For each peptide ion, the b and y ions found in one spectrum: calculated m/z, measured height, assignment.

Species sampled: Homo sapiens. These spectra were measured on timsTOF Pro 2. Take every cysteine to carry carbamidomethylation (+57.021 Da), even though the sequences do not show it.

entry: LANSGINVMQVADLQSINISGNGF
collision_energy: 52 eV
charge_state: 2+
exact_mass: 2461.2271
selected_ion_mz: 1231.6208
mass_to_charge: [556.309, 594.288, 708.331, 769.420, 900.461, 908.447, 1028.519, 1036.506, 1264.617]
i: [65, 94, 100, 53, 31, 94, 44, 21, 36]
ann: ["b6+", "y6+", "y7+", "b8+", "b9+", "y9+", "b10+", "y10+", "y12+"]

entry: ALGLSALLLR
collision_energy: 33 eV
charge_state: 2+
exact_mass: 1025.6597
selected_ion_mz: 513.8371
mass_to_charge: [401.287, 442.266, 514.371, 585.408, 672.440, 785.524, 842.546]
i: [28, 3, 18, 42, 100, 27, 95]
ann: ["y3+", "b5+", "y4+", "y5+", "y6+", "y7+", "y8+"]

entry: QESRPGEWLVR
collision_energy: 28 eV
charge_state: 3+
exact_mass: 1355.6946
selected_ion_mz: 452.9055
mass_to_charge: [274.187, 387.271, 428.737, 485.723, 506.788, 550.304, 573.351, 614.825, 702.393, 759.415, 856.468]
i: [28, 87, 51, 4, 59, 59, 100, 88, 44, 23, 18]
ann: ["y2+", "y3+", "y7++", "b8++", "y8++", "y9++", "y4+", "y10++", "y5+", "y6+", "y7+"]

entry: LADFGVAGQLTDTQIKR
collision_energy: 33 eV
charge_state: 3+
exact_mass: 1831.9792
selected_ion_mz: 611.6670
mass_to_charge: [300.155, 303.214, 323.206, 416.298, 447.224, 487.785, 504.245, 544.357, 551.814, 580.325, 603.314, 615.844, 645.404, 665.378, 674.351, 693.889, 731.372, 760.431, 767.423, 824.936, 860.455, 861.479, 972.515, 974.563, 1102.621, 1159.643, 1230.680, 1329.749, 1386.770]
i: [88, 34, 24, 71, 37, 59, 41, 24, 34, 80, 36, 74, 12, 59, 29, 94, 39, 39, 47, 46, 64, 100, 24, 67, 26, 51, 17, 4, 39]
ann: ["b3+", "y2+", "y5++", "y3+", "b4+", "y8++", "b5+", "y4+", "y9++", "y10++", "b6+", "y11++", "y5+", "y12++", "b7+", "y13++", "b8+", "y6+", "y14++", "y15++", "y16++", "y7+", "b10+", "y8+", "y9+", "y10+", "y11+", "y12+", "y13+"]

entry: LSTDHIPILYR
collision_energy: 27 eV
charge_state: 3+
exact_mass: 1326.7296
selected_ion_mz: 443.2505
mass_to_charge: [331.205, 338.182, 417.198, 451.266, 456.277, 513.790, 554.257, 564.314, 564.350, 577.316, 607.830, 661.403, 667.341, 764.394, 774.487, 877.478, 911.546, 1026.573]
i: [19, 3, 5, 10, 9, 6, 24, 19, 12, 4, 28, 100, 7, 4, 15, 2, 7, 2]
ann: ["y5++", "y2+", "b4+", "y3+", "y7++", "y8++", "b5+", "y9++", "y4+", "b10++", "y10++", "y5+", "b6+", "b7+", "y6+", "b8+", "y7+", "y8+"]

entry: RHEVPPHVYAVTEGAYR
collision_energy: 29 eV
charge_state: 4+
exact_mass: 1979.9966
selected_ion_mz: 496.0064
mass_to_charge: [409.219, 427.225, 466.241, 476.759, 522.278, 558.291, 593.809, 595.283, 619.331, 696.331, 716.384, 853.443, 952.511, 1643.829]
i: [24, 40, 37, 38, 41, 100, 54, 47, 18, 48, 26, 24, 24, 4]
ann: ["y3+", "b7++", "y4+", "b8++", "b4+", "b9++", "b10++", "y5+", "b5+", "y6+", "b6+", "b7+", "b8+", "b15+"]

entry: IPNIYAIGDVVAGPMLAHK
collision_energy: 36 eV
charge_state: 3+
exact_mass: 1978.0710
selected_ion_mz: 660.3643
mass_to_charge: [284.172, 300.170, 325.187, 348.697, 355.209, 377.207, 412.726, 438.271, 462.260, 468.293, 511.794, 569.308, 599.333, 601.334, 654.361, 672.372, 689.879, 696.386, 753.408, 771.411, 785.456, 824.445, 827.953, 842.477, 923.513, 933.501, 957.504, 1022.582, 1056.572, 1137.609, 1155.641, 1194.630, 1226.678, 1283.699, 1378.751, 1511.793]
i: [13, 13, 10, 23, 14, 28, 13, 17, 27, 16, 4, 10, 15, 9, 13, 50, 13, 27, 100, 10, 20, 16, 17, 7, 49, 5, 54, 11, 31, 4, 9, 5, 7, 8, 4, 4]
ann: ["y2+", "y5++", "b3+", "y6++", "y3+", "y7++", "y8++", "b4+", "y9++", "y4+", "y10++", "y11++", "y5+", "b5+", "y13++", "b6+", "y14++", "y6+", "y7+", "y15++", "b7+", "y8+", "y16++", "b8+", "y9+", "y18++", "b9+", "y10+", "b10+", "y11+", "b11+", "y12+", "b12+", "b13+", "y14+", "b15+"]

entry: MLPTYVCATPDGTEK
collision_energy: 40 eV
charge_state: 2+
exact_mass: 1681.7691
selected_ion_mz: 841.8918
mass_to_charge: [342.185, 434.225, 443.232, 549.251, 606.296, 646.304, 705.364, 747.352, 818.389, 865.395, 978.420, 1037.479, 1077.488, 1240.551, 1249.559, 1341.599, 1438.652]
i: [60, 66, 59, 60, 47, 97, 100, 99, 40, 47, 94, 31, 97, 28, 9, 43, 57]
ann: ["b3+", "y4+", "b4+", "y5+", "b5+", "y6+", "b6+", "y7+", "y8+", "b7+", "y9+", "b9+", "y10+", "y11+", "b11+", "y12+", "y13+"]

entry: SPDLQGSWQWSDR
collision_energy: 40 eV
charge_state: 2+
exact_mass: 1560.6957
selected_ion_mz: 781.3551
mass_to_charge: [290.146, 300.119, 377.178, 413.203, 541.262, 563.257, 598.283, 691.316, 871.394, 877.395, 964.427, 1021.449, 1149.507, 1185.532, 1262.591, 1377.618]
i: [30, 30, 22, 57, 81, 33, 31, 38, 11, 24, 34, 100, 42, 21, 25, 20]
ann: ["y2+", "b3+", "y3+", "b4+", "b5+", "y4+", "b6+", "y5+", "b8+", "y6+", "y7+", "y8+", "y9+", "b10+", "y10+", "y11+"]

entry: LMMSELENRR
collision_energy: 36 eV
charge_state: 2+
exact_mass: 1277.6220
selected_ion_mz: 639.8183
mass_to_charge: [245.132, 445.263, 463.204, 592.247, 687.390, 705.331, 816.432, 903.464, 948.417, 1034.505, 1104.518]
i: [47, 100, 38, 36, 53, 39, 48, 56, 26, 24, 47]
ann: ["b2+", "y3+", "b4+", "b5+", "y5+", "b6+", "y6+", "y7+", "b8+", "y8+", "b9+"]

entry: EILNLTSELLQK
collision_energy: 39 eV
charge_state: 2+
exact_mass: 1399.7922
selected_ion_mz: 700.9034
mass_to_charge: [243.134, 275.171, 356.218, 388.255, 470.261, 501.340, 583.345, 630.382, 684.393, 717.414, 771.425, 818.462, 900.467, 931.546, 1013.551, 1045.589, 1158.673]
i: [24, 11, 15, 27, 23, 37, 54, 20, 18, 78, 20, 100, 14, 43, 20, 47, 13]
ann: ["b2+", "y2+", "b3+", "y3+", "b4+", "y4+", "b5+", "y5+", "b6+", "y6+", "b7+", "y7+", "b8+", "y8+", "b9+", "y9+", "y10+"]

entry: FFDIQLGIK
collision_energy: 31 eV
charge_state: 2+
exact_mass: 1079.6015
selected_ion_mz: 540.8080
mass_to_charge: [295.144, 317.218, 410.171, 430.302, 523.255, 558.361, 671.445, 786.472, 933.540, 934.503]
i: [35, 23, 29, 46, 31, 24, 19, 100, 34, 24]
ann: ["b2+", "y3+", "b3+", "y4+", "b4+", "y5+", "y6+", "y7+", "y8+", "b8+"]

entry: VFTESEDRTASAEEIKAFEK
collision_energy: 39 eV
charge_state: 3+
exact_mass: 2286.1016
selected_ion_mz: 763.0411
mass_to_charge: [247.144, 423.224, 477.234, 494.261, 533.246, 576.301, 647.799, 712.320, 735.440, 740.394, 797.907, 864.483, 905.945, 970.466, 993.525, 1006.484, 1020.990, 1064.562, 1071.005, 1094.524, 1136.522, 1151.594, 1222.631]
i: [37, 42, 50, 28, 46, 30, 5, 27, 42, 33, 38, 33, 87, 30, 40, 22, 100, 21, 30, 57, 42, 27, 17]
ann: ["b2+", "y3+", "b4+", "y4+", "b9++", "y10++", "b12++", "b13++", "y6+", "y13++", "y14++", "y7+", "y16++", "y17++", "y8+", "b18++", "y18++", "y9+", "b19++", "y19++", "b10+", "y10+", "y11+"]